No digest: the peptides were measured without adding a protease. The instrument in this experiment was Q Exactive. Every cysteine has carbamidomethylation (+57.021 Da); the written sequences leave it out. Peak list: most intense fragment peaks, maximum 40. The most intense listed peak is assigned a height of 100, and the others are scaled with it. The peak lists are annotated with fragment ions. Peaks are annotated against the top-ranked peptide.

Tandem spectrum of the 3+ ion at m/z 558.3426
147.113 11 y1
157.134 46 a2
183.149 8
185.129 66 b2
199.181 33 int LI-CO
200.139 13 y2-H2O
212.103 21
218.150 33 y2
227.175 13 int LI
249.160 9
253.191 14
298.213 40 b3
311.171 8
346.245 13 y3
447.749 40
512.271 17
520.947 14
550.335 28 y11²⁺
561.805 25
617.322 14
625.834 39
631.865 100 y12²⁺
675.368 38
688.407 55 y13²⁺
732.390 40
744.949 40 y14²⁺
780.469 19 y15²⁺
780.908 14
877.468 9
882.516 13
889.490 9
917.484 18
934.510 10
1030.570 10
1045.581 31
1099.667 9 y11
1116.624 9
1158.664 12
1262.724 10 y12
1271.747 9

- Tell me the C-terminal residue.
  Lysine, written K.

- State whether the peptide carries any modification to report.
  No modification to report.

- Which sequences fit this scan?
  LALIYGTPRAATVKAK, 0.99

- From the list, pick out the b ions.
  b2 and b3.

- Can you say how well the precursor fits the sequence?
  The theoretical value, m/z 558.3418, yields a relative error of +1.4 ppm.

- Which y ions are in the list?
  y1, y2, y3, y11, y12, y13, y14 and y15.

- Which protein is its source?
  cAMP-dependent protein kinase type I-beta regulatory subunit (Prkar1b, P12849, Mus musculus), residues 203 to 218 (shared; other genes: 1).